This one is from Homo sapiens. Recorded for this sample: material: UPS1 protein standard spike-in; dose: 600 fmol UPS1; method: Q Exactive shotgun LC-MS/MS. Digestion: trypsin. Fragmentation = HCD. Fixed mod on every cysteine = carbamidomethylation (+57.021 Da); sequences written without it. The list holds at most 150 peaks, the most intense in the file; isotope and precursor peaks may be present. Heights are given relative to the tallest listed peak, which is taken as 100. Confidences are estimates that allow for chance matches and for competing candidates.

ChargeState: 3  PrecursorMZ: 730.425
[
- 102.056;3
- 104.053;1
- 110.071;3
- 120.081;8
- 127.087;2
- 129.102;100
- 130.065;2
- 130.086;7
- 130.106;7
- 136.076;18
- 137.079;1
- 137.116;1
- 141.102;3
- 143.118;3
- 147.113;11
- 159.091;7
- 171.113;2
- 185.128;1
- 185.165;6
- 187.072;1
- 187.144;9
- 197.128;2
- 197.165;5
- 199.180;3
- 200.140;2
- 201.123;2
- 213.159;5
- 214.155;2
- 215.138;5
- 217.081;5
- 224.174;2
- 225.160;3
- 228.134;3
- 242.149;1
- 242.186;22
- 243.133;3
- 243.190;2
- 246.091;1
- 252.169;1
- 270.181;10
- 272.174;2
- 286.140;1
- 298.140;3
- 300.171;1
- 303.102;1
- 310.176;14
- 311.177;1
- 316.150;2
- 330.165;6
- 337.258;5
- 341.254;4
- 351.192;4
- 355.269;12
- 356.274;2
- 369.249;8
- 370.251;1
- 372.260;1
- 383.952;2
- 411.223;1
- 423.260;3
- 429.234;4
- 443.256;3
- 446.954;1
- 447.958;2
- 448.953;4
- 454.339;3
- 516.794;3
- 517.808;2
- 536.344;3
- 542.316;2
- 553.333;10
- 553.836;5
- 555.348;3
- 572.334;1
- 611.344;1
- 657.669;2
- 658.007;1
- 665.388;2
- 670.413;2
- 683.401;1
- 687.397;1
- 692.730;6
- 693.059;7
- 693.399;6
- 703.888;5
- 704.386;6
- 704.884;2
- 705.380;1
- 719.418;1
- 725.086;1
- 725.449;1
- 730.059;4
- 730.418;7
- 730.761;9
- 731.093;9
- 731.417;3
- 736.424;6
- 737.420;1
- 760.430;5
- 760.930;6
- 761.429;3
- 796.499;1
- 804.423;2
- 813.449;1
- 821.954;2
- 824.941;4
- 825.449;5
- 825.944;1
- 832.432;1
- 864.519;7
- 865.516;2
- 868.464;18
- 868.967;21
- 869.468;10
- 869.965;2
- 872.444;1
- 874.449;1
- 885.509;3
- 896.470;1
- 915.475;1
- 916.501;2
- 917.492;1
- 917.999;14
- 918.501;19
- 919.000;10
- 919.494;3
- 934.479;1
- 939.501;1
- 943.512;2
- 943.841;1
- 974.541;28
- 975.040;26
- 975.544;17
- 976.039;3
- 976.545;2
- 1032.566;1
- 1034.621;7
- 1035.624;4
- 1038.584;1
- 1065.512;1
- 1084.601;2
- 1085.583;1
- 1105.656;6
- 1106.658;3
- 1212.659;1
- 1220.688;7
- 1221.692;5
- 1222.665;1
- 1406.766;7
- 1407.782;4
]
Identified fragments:
| m/z | ion |
|---|---|
| 147.113 | y1 +K |
| 310.176 | y2 +Y |
| 423.260 | y3 +L |
| 536.344 | y4 +L |
| 665.388 | y5 +E |
| 736.424 | y6 +A |
| 864.519 | y7 +K |
| 1034.621 | y9 +GI |
| 1105.656 | y10 +A |
| 553.333 | y10++ |
| 1220.688 | y11 +D |
| 1406.766 | y12 +W |
| 703.888 | y12++ |
| 760.430 | y13++ +L |
| 868.464 | y15++ +SE |
| 917.999 | y16++ +V |
| 974.541 | y17++ +L |
| 1038.584 | y18++ +K |
| 692.730 | y18+++ |
| 242.186 | b2 +LK |
| 355.269 | b3 +L |
| 454.339 | b4 +V |
| 670.413 | b6 +SE |
| 1084.601 | b9 +LWD |
| 1212.659 | b11 +AG |
| 129.102 | y1-H2O |
| 130.086 | y1-NH3 |
| 224.174 | b2-H2O |
| 225.160 | b2-NH3 |
| 337.258 | b3-H2O |
| 143.118 | int GI-CO |
| 171.113 | int GI |
| 185.165 | int LV-CO |
| 187.072 | int DA |
| 200.140 | int KA |
| 213.159 | int LV |
| 215.138 | int EL-CO |
| 217.081 | int SE |
| 242.149 | int AGI |
| 243.133 | int EL |
| 272.174 | int LW-CO |
| 298.140 | int VSE-H2O |
| 300.171 | int LW |
| 316.150 | int VSE |
| 330.165 | int SEL |
| 341.254 | int KLV |
| 429.234 | int LVSE |
| 102.056 | imm. E |
| 136.076 | imm. Y |
| 159.091 | imm. W |
| 130.106 | y1-H2O 13C |
| 137.079 | imm. Y 13C |
| 243.190 | b2 13C |
| 311.177 | y2 13C |
| 356.274 | b3 13C |
| 553.836 | y10++ 13C |
| 693.059 | y18+++ 13C |
| 693.399 | y18+++ 13C2 |
| 704.386 | y12++ 13C |
| 704.884 | y12++ 13C2 |
| 705.380 | y12++ 13C3 |
| 760.930 | y13++ 13C |
| 761.429 | y13++ 13C2 |
| 865.516 | y7 13C |
| 868.967 | y15++ 13C |
| 869.468 | y15++ 13C2 |
| 869.965 | y15++ 13C3 |
| 918.501 | y16++ 13C |
| 919.000 | y16++ 13C2 |
| 919.494 | y16++ 13C3 |
| 975.040 | y17++ 13C |
| 975.544 | y17++ 13C2 |
| 976.039 | y17++ 13C3 |
| 1035.624 | y9 13C |
| 1106.658 | y10 13C |
| 1221.692 | y11 13C |
Possible sequences:
1. LKLVSELWDAGIKAELLYK, 99%
Molecular formula: C104H169N23O28
Calculated monoisotopic mass: 2188.2507 Da
Bond coverage: 17 of 18
Protein's organism: Homo sapiens